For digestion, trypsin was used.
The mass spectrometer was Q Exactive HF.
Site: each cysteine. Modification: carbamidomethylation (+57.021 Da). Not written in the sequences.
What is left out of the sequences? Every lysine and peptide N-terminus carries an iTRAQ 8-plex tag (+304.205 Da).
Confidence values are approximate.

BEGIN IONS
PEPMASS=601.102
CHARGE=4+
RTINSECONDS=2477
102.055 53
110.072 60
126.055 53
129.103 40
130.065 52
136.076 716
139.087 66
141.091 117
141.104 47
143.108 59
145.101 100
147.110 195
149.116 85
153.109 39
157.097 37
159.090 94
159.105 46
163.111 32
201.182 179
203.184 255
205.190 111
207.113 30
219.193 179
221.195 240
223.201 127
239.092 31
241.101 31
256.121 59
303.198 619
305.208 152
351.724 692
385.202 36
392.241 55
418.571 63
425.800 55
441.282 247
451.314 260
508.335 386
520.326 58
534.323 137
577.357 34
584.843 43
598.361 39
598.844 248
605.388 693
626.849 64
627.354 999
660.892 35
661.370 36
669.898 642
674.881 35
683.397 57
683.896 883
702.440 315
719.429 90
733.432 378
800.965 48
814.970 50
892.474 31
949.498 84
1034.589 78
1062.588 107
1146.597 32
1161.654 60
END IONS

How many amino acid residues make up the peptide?
Its length is 14 residues.

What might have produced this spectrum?
SGKWEGLVYAPPGK, 0.99

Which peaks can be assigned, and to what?
immonium E (102.055) | immonium Y (136.076) | immonium W (159.090) | y3^2 (303.198) | cleaved tag (305.208) | y4^2 (351.724) | b1 (392.241) | b3^2 (441.282) | y1 (451.314) | y2 (508.335) | b4^2 (534.323) | b5^2 (598.844) | y3 (605.388) | b6^2 (627.354) | b7^2 (683.896) | y4 (702.440) | b8^2 (733.432)